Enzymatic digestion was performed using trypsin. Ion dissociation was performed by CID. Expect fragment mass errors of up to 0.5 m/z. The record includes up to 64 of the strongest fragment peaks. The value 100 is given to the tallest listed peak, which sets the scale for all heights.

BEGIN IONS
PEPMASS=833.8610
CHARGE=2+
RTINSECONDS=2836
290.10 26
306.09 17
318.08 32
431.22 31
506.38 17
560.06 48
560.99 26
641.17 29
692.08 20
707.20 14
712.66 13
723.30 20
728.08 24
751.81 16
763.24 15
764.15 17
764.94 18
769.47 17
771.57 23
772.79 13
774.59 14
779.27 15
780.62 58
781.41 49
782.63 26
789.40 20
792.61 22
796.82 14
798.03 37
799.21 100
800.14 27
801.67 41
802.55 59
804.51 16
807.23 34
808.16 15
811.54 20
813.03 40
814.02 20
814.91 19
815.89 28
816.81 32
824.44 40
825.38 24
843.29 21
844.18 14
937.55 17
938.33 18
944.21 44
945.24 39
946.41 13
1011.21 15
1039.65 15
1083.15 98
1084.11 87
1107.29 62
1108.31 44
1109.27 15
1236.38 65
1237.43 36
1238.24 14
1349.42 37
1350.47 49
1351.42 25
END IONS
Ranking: {"[+57.0215]-M[+15.9949]LLEYTDSSYDEK": "70%"}
Observed mass: 1665.707 Da
Fragment matches: 290.10 = a2, 318.08 = b2, 431.22 = b3, 560.06 = b4, 641.17 = y5, 723.30 = b5, 728.08 = y6, 843.29 = y7, 844.18 = y7 13C, 944.21 = y8, 1107.29 = y9, 1108.31 = y9 13C, 1236.38 = y10, 1237.43 = y10 13C, 1349.42 = y11